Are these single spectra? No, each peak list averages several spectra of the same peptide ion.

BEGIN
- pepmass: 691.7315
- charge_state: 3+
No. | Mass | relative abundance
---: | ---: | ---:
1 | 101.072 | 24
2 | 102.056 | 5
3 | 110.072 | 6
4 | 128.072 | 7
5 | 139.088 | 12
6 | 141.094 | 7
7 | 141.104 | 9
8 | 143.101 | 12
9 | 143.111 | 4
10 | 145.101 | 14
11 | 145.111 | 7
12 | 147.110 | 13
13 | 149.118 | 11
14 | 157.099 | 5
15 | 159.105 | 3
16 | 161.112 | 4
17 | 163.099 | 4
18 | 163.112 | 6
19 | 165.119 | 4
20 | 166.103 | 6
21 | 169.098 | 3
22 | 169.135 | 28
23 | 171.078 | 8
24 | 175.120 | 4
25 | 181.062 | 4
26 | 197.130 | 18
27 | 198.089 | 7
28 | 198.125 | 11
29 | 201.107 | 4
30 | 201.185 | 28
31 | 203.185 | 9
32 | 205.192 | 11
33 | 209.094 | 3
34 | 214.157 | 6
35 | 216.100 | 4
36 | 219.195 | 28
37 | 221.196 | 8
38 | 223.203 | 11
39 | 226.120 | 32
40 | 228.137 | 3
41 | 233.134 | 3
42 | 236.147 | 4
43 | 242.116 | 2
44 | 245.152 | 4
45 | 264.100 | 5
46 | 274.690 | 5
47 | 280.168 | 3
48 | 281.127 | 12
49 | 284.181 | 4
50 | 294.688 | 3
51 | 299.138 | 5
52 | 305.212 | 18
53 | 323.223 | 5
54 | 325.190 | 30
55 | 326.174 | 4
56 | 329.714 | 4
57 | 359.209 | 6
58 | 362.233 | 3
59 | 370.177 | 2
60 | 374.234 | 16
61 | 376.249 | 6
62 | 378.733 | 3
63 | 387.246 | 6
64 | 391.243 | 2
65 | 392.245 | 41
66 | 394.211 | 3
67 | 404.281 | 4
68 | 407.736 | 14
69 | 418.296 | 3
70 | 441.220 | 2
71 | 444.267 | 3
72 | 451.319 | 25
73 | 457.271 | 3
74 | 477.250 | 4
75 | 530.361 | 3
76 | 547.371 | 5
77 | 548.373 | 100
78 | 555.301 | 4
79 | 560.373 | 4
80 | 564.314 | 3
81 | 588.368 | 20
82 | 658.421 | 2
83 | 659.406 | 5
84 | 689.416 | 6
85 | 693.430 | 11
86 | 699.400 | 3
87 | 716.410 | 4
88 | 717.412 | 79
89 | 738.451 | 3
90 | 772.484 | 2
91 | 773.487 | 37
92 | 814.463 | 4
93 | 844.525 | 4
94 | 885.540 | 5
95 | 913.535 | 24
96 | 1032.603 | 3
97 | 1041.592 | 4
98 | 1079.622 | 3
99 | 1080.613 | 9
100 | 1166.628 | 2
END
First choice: (+304.21)-SPVEPVQSTAPQPK(+304.21)
Conf.: 99%
Modifications: an iTRAQ 8-plex tag on the N-terminus and an iTRAQ 8-plex tag on K14
Formula: C78[13C]14H153N23[15N]2O28
Calculated monoisotopic mass: 2072.1727 Da
Cleavages seen: 10 of 13
Protein: Outer membrane lipoprotein RcsF (rcsF, P69411)
Taxon: Escherichia coli
Order not shown by the fragments: P2-V3, S8-T9, P11-Q12
Peak annotations:
101.072 → imm Q
102.056 → imm E
274.690 → y2(2+)
305.212 → cleaved tag
325.190 → int(PVQ)
326.174 → int(PVE)
378.733 → y4-NH3(2+)
387.246 → y4(2+)
392.245 → b1
394.211 → int(APQP)
451.319 → y1
530.361 → y2-H2O
548.373 → y2
560.373 → a3
588.368 → b3
658.421 → y3-H2O
659.406 → y3-NH3
689.416 → a4
699.400 → b4-H2O
717.412 → b4
773.487 → y4
814.463 → b5
844.525 → y5
885.540 → a6
913.535 → b6
1032.603 → y7
1041.592 → b7

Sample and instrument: The sample was obtained from Escherichia coli. Frag. method: HCD.